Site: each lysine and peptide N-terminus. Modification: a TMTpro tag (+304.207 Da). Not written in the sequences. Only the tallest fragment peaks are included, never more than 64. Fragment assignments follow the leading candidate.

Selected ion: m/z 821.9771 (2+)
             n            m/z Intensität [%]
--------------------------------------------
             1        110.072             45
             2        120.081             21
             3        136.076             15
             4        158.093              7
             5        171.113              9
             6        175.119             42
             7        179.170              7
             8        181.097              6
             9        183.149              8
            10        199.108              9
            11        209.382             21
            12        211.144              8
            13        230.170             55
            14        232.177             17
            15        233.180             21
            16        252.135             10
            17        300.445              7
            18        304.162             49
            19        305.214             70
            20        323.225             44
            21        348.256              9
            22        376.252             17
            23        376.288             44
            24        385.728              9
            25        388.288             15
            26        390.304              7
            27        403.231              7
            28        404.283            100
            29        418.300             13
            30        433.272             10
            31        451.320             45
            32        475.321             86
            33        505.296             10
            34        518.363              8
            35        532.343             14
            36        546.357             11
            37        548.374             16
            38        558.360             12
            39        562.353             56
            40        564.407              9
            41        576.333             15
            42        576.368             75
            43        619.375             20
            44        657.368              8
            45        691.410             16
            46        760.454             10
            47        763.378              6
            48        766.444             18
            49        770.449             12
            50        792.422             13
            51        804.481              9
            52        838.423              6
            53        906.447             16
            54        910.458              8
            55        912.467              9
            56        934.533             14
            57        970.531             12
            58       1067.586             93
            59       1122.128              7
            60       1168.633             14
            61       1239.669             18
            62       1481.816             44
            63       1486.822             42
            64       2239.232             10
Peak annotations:
451.32: y1+ +K
562.35: y2+ +E[Dehydrated]
766.44: y4+ +GF
970.53: y6+ +FG
1067.59: y7+ +P
1168.63: y8+ +T
1239.67: y9+ +A
404.28: b1+ +V
475.32: b2+ +A
576.37: b3+ +T
934.53: b7+
691.41: y3-H2O+
403.23: y5-H2O++
558.36: b3-H2O+
376.29: a1+
548.37: a3+
171.11: int. TP-CO
181.10: int. TP-H2O
199.11: int. TP
120.08: F immonium
305.21: intact tag
Peptide: VATPFGGFE[Dehydrated]K (confidence 90%)
Modified residues: dehydration on E9
Calculated mass: 1641.9376 Da
Species: Homo sapiens
Measured neutral mass: 1641.940 Da
Residues the ladder does not order: F5-G6

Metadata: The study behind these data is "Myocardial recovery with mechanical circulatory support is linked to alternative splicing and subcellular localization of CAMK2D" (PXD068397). The sample is from Homo sapiens. The proteins were cleaved with trypsin. Instrument: Q Exactive HF-X. These are deconvoluted peaks, so an ion of higher charge, the precursor included, can appear at its 1+ m/z.